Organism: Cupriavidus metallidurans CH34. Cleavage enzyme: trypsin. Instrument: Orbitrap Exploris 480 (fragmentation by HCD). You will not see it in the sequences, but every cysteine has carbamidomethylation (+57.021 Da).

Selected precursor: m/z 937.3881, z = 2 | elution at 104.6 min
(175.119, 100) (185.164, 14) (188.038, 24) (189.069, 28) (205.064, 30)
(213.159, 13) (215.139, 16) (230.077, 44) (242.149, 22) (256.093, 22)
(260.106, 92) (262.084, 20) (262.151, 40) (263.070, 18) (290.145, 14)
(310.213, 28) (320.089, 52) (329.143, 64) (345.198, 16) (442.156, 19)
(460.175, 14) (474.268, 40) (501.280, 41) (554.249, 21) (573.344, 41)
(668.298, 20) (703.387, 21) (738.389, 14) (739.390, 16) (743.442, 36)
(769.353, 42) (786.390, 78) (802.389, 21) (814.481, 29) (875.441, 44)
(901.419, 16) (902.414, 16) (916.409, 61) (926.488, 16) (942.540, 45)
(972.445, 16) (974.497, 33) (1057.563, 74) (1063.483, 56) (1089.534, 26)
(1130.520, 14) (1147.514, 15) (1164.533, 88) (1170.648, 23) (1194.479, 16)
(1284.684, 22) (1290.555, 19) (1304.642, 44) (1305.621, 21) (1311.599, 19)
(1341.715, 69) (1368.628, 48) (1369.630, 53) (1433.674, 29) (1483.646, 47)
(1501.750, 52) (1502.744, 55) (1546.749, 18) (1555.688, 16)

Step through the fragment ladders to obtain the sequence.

A neutral mass of 1872.762 Da follows from the precursor at m/z 937.3881 with charge 2+.

y series, reading in from the C-terminus, initial value water plus a proton (19.018):
y1 175.119: +156.101 = R
y2 262.151: +87.032 = S
y? 668.298: +406.147 = a stretch of undetermined residues
y? 769.353: +101.055 = T
y? 916.409: +147.056 = F
y? 1063.483: +147.074 = F
y? 1164.533: +101.050 = T
y? 1311.599: +147.066 = F
y? 1368.628: +57.029 = G
y? 1483.646: +115.018 = D
Remainder from the last y ion to MH+: 390.12 = a stretch of undetermined residues

b ladder, read from the N-terminal end, beginning with a proton (1.007):
b2 205.064: +204.057 = a gap that may be G + M(+15.99) (this step gives no order)
b3 320.089: +115.025 = D

Between the cleavages of b 320.089 and y 1483.646, by the precursor mass: 71.04 = A

Sequence with mass gaps: [204.057 Da]DADGFTFFT[406.147 Da]SR.

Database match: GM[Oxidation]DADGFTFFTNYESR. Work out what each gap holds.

The gap of 204.057 is GM[Oxidation], calculated 204.057.
The gap of 406.147 is NYE, calculated 406.149.
The peptide's calculated mass is 1872.762 Da.

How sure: 99%
What each peak is: y1 at 175.119; y2 at 262.151; y5 at 668.298; y6 at 769.353; y7 at 916.409; y8 at 1063.483; y9 at 1164.533; y10 at 1311.599; y11 at 1368.628; y12 at 1483.646; b2 at 205.064; b3 at 320.089; y9-NH3 at 1147.514; b3-CH4SO at 256.093; b5-CH4SO at 442.156; y11 iso1 at 1369.630
Likely also present: MGALCGNIDQAGLVALDR, charge 2, m/z 937.47; its peaks: b2 at 189.069; b3 at 260.106; y2 at 290.145; y4 at 474.268; y7 at 743.442; y8 at 814.481; y9 at 942.540; y10 at 1057.563; y11 at 1170.648; y12 at 1284.684; y13 at 1341.715; y14 at 1501.750